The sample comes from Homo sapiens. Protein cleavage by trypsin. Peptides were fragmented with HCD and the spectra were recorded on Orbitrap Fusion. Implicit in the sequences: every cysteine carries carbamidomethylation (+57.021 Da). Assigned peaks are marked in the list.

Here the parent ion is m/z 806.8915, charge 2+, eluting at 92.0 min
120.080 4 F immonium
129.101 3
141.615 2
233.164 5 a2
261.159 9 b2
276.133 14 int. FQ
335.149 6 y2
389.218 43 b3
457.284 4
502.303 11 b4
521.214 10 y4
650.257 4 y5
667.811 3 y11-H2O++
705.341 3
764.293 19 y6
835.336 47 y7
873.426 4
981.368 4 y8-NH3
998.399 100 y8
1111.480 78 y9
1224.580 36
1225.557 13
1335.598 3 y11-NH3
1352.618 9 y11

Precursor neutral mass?
1611.768 Da, calculated as (m/z − 1.00728) × 2.

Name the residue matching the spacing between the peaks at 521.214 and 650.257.
Observed 129.043, residue mass 129.043, matched to glutamate (E).

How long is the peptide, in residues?
The peptide is 13 residues long.

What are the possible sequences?
IFQILYANEGECR
ID confidence: 0.99
Also possible: none found

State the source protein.
Rho-associated protein kinase 1 (ROCK1, Q13464), residues 1195 to 1207.

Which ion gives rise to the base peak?
For m/z 998.399, the assignment is y8: the last 8 residues (YANEGECR), charge 1+.